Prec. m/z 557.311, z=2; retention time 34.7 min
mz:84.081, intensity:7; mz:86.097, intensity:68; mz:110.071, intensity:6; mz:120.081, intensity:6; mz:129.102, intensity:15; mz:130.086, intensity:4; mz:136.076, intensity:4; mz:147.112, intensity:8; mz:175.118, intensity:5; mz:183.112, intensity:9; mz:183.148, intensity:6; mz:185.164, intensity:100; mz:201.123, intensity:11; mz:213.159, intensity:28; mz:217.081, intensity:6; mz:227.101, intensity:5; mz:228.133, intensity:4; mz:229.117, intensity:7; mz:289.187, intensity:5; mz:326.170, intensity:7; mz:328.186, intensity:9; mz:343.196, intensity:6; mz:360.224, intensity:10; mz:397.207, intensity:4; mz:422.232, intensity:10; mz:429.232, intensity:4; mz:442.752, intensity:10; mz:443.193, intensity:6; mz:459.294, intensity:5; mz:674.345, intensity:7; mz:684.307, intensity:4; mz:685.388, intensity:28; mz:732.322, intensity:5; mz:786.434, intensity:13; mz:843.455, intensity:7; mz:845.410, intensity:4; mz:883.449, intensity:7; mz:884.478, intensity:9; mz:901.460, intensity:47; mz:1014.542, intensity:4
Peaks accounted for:
  84.08 imm. K-NH3
  86.10 imm. L/I
  129.10 y1-H2O
  130.09 y1-NH3
  147.11 y1
  185.16 a2
  201.12 y2-NH3
  213.16 b2
  217.08 internal DT
  227.10 internal PE
  229.12 internal ID
  289.19 y3
  326.17 internal PEV
  328.19 b3
  343.20 y7++
  360.22 y4
  397.21 internal PEVA
  429.23 b4
  459.29 y5
  685.39 y7
  786.43 y8
  883.45 y9-H2O
  901.46 y9
  1014.54 y10
Suggested sequence: VIDTPEVAAAK, probability 0.99
PTMs: none
Theoretical neutral mass: 1112.6077 Da
Bond coverage: 8 of 10
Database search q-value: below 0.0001
Species: Nasonia vitripennis
Observed mass: 1112.607 Da

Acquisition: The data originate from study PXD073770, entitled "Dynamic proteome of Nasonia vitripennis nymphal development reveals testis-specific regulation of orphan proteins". Species sampled: Nasonia vitripennis. enzyme=trypsin. Instrument of acquisition: Q Exactive HF.